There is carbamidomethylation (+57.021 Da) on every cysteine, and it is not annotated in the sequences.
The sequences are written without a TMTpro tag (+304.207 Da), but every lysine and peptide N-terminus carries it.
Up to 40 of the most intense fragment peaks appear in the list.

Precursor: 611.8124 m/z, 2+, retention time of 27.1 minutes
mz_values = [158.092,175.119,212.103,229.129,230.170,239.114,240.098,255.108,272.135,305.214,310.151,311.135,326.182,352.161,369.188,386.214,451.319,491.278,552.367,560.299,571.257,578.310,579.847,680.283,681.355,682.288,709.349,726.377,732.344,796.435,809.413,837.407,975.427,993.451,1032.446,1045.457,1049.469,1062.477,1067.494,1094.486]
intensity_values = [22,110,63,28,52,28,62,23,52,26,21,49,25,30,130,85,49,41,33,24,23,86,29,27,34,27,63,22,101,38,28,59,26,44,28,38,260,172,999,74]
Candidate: GESMQPNR
Reliability: 99%
Modified residues: only the fixed ones
Formula: C43[13C]7H84N14[15N]2O17S
Theoretical neutral mass: 1221.6097 Da
Cleavages seen: 5 of 7
Protein match: Eukaryotic translation initiation factor 3 subunit G (Eif3g, Q9Z1D1)
Position in protein: 226-233
Measured neutral mass: 1221.610 Da
Order not shown by the fragments: G1-E2, P6-N7
Ions assigned:
* 158.092 = y1-NH3
* 175.119 = y1
* 272.135 = y2-NH3
* 305.214 = tag ion
* 369.188 = y3-NH3
* 386.214 = y3
* 491.278 = b2
* 560.299 = b3-H2O
* 578.310 = b3
* 681.355 = a4
* 709.349 = b4
* 732.344 = y6
* 809.413 = a5
* 837.407 = b5

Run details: Derived from Mus musculus. Sample details: material: chondrocytes; extract: total protein (unenriched); fraction: 04. Protein digestion was performed with trypsin. Acquisition was done on Orbitrap Fusion Lumos.